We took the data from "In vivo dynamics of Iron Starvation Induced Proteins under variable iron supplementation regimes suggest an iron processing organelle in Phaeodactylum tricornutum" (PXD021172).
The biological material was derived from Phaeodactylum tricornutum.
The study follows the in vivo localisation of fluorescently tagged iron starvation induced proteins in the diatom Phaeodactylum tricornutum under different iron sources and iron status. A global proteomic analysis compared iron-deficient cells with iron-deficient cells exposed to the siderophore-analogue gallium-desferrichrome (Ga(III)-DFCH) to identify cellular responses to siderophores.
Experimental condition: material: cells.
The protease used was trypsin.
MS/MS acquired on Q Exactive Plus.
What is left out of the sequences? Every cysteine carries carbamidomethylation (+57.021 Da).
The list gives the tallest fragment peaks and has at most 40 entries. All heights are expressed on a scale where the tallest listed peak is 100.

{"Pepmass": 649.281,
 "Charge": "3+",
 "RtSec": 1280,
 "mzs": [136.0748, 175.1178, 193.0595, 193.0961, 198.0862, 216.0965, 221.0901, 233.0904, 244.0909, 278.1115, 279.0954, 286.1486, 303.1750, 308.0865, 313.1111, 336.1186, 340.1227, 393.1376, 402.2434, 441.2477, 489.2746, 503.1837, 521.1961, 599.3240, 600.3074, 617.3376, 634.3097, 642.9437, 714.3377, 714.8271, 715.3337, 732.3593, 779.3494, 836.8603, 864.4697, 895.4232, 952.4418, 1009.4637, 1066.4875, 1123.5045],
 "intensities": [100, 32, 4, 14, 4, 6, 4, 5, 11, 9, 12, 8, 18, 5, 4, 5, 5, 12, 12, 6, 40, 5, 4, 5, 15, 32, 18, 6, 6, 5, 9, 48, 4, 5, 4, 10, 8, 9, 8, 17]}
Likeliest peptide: GGYDQSSQGGGGYDQSVQR
Confidence: 99%
Modified residues: none | Share of listed intensity explained: 86% | Taxon: Phaeodactylum tricornutum | Observed mass: 1944.821 Da | Residues the ladder does not order: G1-Y3, S6-Q8
Peak identities:
| m/z | ion |
|---|---|
| 136.0748 | Y immonium |
| 175.1178 | y1 |
| 193.0961 | GY-CO internal |
| 198.0862 | QS-H2O internal |
| 216.0965 | QS internal |
| 221.0901 | GY internal |
| 244.0909 | DQ internal |
| 278.1115 | b3 |
| 279.0954 | YD internal |
| 286.1486 | y2-NH3 |
| 303.1750 | y2 |
| 336.1186 | GYD internal |
| 393.1376 | b4 |
| 402.2434 | y3 |
| 489.2746 | y4 |
| 503.1837 | b5-H2O |
| 521.1961 | b5 |
| 599.3240 | y5-H2O |
| 600.3074 | y5-NH3 |
| 617.3376 | y5 |
| 715.3337 | y6-NH3 |
| 732.3593 | y6 |
| 895.4232 | y7 |
| 952.4418 | y8 |
| 1009.4637 | y9 |
| 1066.4875 | y10 |
| 1123.5045 | y11 |